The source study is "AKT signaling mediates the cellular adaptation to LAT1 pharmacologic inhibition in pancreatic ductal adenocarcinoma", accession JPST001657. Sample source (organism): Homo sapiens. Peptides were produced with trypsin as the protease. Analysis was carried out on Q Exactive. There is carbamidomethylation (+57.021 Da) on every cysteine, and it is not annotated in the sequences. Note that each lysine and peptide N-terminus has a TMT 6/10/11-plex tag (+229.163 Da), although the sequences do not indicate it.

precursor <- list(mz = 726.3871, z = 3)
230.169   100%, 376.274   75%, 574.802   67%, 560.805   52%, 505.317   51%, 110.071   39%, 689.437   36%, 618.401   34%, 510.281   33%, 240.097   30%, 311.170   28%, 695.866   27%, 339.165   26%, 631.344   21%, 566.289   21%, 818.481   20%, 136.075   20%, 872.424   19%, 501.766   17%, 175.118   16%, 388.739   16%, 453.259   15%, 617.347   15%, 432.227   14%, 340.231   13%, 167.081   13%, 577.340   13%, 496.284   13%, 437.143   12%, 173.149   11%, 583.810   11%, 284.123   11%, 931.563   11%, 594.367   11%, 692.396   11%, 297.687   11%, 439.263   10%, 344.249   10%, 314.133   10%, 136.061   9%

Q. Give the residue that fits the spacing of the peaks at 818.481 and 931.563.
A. Between the peaks lies a gap of 113.082, matching leucine or isoleucine (L/I), for which the residue mass is 113.084.

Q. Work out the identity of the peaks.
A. y1 (376.274), y2 (505.317), y3 (618.401), y4 (689.437), y5 (818.481), y6 (931.563), b3 (594.367), b3(2+) (297.687), b3-NH3 (577.340), b5-H3PO4(2+) (388.739), b6-H3PO4(2+) (453.259), b7-H3PO4(2+) (510.281), b8-H3PO4(2+) (574.802), b9-H3PO4(2+) (631.344), b10-H3PO4(2+) (695.866), imm(H) (110.071), intact tag (230.169)

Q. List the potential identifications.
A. RAHLS[Phospho]ENELEALEK (99%)

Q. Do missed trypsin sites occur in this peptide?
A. No cut occurred after R1, so the count is 1.

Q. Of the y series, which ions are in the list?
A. y1, y2, y3, y4, y5 and y6.

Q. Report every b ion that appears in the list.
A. b3.